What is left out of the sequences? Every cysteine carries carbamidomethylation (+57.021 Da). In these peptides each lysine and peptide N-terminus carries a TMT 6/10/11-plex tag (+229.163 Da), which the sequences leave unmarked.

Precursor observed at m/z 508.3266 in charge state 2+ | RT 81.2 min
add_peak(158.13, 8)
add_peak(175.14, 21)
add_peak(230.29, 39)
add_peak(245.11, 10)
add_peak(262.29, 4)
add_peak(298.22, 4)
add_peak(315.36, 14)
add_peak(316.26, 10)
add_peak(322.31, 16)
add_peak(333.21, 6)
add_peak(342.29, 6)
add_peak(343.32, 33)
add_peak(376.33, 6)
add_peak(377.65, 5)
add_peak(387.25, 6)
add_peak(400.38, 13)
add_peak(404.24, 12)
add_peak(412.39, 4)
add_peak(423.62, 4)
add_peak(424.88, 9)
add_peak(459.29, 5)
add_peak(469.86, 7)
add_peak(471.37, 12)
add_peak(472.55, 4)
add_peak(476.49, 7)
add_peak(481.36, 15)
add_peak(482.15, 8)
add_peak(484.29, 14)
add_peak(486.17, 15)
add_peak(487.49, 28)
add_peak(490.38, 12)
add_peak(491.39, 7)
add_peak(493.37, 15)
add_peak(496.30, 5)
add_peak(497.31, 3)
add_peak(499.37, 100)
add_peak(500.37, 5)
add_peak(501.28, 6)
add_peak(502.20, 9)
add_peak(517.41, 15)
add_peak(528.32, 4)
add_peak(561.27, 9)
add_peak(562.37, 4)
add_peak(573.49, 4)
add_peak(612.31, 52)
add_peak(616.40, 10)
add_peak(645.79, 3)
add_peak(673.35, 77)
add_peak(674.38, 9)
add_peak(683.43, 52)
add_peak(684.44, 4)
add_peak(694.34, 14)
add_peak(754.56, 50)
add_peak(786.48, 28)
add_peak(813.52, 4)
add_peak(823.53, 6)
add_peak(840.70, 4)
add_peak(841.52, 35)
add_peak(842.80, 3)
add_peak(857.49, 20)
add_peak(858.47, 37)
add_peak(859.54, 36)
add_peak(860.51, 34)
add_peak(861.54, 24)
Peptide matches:
- LGVLAASR | 99%
Molecular formula: C42[13C]4H83N12[15N]O12; Monoisotopic mass: 1014.6389 Da; Intensity explained: 45%; Bond coverage: 7 of 7; Measured neutral mass: 1014.639 Da
Assignments: 158.13 is y1-17; 175.14 is y1; 245.11 is y2-17; 262.29 is y2; 315.36 is a1; 333.21 is y3; 343.32 is b1; 387.25 is y4-17; 400.38 is b2; 404.24 is y4; 471.37 is a3; 481.36 is b3-18; 517.41 is y5; 612.31 is b4; 616.40 is y6; 673.35 is y7; 674.38 is y7 isotope; 683.43 is b5; 684.44 is b5 isotope; 754.56 is b6; 813.52 is a7; 823.53 is b7-18; 841.52 is b7

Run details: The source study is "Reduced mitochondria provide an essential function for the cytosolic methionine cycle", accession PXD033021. In terms of species, the sample is from Paratrimastix pyriformis. Recorded for this sample: material: cells; tmt channels: differential centrifugation subcellular fractions (LOPIT). Digestion was done with trypsin. Fragmentation was carried out by CID, with Orbitrap Fusion as the instrument. MS2 resolution: low (0.5 m/z tolerance).